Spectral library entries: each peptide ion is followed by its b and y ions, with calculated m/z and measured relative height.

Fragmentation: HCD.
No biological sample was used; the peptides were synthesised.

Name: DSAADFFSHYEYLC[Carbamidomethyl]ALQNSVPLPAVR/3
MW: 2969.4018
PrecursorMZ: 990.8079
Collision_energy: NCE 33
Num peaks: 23
175.119 166 y1
203.066 21 b2
274.103 42 b3
345.140 30 b4
442.277 231 y4
460.167 31 b5
555.361 34 y5
635.754 34 b11^2
652.414 999 y6
717.286 38 b12^2
751.482 186 y7
838.515 179 y8
952.557 317 y9
978.395 32 b9
1080.616 206 y10
1141.458 65 b10
1193.700 56 y11
1264.737 31 y12
1270.501 198 b11
1433.564 196 b12
1546.649 157 b13
1706.679 34 b14
1777.716 55 b15

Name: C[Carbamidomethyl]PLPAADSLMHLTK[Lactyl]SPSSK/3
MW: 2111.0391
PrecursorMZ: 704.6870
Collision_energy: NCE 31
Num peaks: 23
147.113 589 y1
161.092 87 y3^2
234.145 120 y2
321.177 58 y3
403.716 44 y7^2
418.230 371 y4
505.262 408 y5
528.788 241 y9^2
725.329 51 b7
751.880 191 y13^2
787.398 248 y14^2
806.425 536 y7
812.361 15 b8
822.917 282 y15^2
871.443 999 y16^2
919.509 273 y8
925.445 12 b9
927.985 163 y17^2
1056.568 306 y9
1187.609 42 y10
1300.693 24 y11
1387.725 16 y12
1694.824 20 b15

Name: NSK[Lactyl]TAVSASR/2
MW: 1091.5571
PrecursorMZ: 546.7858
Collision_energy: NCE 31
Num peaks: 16
175.119 678 y1
202.082 149 b2
262.151 98 y2
333.188 77 y3
337.179 17 b6^2
402.198 298 b3
420.220 419 y4
446.248 103 y8^2
489.764 17 y9^2
519.289 212 y5
574.283 12 b5
590.326 428 y6
673.352 16 b6
691.373 999 y7
891.489 268 y8
978.521 6 y9

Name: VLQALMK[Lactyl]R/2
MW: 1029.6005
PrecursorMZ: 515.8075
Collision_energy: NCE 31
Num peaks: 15
175.119 577 y1
213.160 350 b2
310.183 82 y4^2
341.218 194 b3
375.235 223 y2
409.731 70 y6^2
412.255 64 b4
466.273 49 y7^2
506.276 321 y3
525.340 8 b5
619.360 433 y4
690.397 999 y5
818.455 682 y6
856.496 3 b7
931.539 71 y7

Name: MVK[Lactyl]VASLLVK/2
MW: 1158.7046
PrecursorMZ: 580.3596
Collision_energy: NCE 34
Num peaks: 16
147.113 229 y1
231.116 221 b2
246.181 226 y2
359.265 155 y3
431.232 555 b3
465.305 193 y8^2
472.349 97 y4
514.839 83 y9^2
530.301 33 b4
559.381 204 y5
601.338 27 b5
630.419 730 y6
688.370 20 b6
729.487 985 y7
929.603 999 y8
1028.671 145 y9

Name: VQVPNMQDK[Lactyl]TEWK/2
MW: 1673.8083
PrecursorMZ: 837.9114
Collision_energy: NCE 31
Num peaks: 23
147.113 52 y1
228.134 999 b2
327.203 127 b3
333.192 53 y2
424.255 2 b4
462.235 26 y3
538.298 1 b5
563.282 47 y4
569.266 1 y8^2
607.298 6 b10^2
626.287 1 y9^2
669.339 3 b6
674.814 218 y10^2
724.348 46 y11^2
763.398 58 y5
788.377 8 y12^2
878.425 59 y6
1006.484 57 y7
1137.525 33 y8
1251.567 55 y9
1342.631 1 b11
1348.620 352 y10
1447.689 38 y11

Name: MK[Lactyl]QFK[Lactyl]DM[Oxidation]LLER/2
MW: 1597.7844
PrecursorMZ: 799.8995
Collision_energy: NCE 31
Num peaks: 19
175.119 999 y1
304.162 261 y2
332.164 910 b2
404.207 85 b5^2
460.222 392 b3
496.758 94 y7^2
530.330 150 y4
570.292 100 y8^2
607.291 254 b4
677.365 187 y5
734.379 205 y10^2
792.392 345 y6
807.407 58 b5
992.508 266 y7
1069.469 19 b7
1139.577 315 y8
1182.553 22 b8
1267.635 281 y9
1295.637 9 b9

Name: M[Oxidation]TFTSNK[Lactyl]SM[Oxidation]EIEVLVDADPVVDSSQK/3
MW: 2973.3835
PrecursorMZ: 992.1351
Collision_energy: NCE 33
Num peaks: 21
147.113 184 y1
181.605 962 y3^2
249.090 196 b2
396.159 101 b3
449.235 269 y4
449.702 87 b7^2
497.206 105 b4
564.262 328 y5
631.257 164 b10^2
663.331 327 y6
687.799 104 b11^2
752.321 174 b12^2
859.452 999 y8
898.398 215 b7
974.479 392 y9
1045.516 272 y10
1160.543 482 y11
1259.611 355 y12
1261.508 152 b10
1372.695 142 y13
1503.634 110 b12

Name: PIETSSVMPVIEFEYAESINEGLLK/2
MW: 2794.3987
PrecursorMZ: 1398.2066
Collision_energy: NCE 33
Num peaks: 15
147.113 197 y1
211.144 579 b2
340.187 999 b3
441.234 579 b4
528.266 306 b5
615.298 178 b6
673.388 444 y6
786.472 222 y7
845.407 169 b8
873.504 481 y8
1002.547 253 y9
1073.584 268 y10
1236.647 427 y11
1365.690 213 y12
1951.006 443 y17

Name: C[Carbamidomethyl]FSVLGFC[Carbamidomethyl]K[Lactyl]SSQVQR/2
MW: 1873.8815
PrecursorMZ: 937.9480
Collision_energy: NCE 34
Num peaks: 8
175.119 999 y1
303.178 67 y2
402.246 50 y3
617.337 53 y5
704.369 112 y6
904.485 106 y7
1268.605 121 y10
1381.689 36 y11

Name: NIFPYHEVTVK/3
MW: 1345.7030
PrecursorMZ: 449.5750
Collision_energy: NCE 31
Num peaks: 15
147.113 485 y1
228.134 210 b2
246.181 77 y2
347.229 98 y3
356.703 213 y6^2
375.203 43 b3
446.297 110 y4
486.761 999 y8^2
560.295 595 y9^2
575.340 160 y5
616.837 6 y10^2
712.399 326 y6
772.378 4 b6
875.462 289 y7
972.515 93 y8

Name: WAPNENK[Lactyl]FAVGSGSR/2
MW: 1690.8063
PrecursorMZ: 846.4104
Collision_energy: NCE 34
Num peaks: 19
175.119 178 y1
258.124 131 b2
262.151 36 y2
319.172 93 y3
406.204 101 y4
463.226 999 y5
469.219 18 b4
562.294 507 y6
598.262 30 b5
633.331 793 y7
717.852 841 y13^2
753.371 59 y14^2
780.400 999 y8
980.516 382 y9
1094.559 623 y10
1223.601 506 y11
1337.644 431 y12
1434.697 716 y13
1505.734 77 y14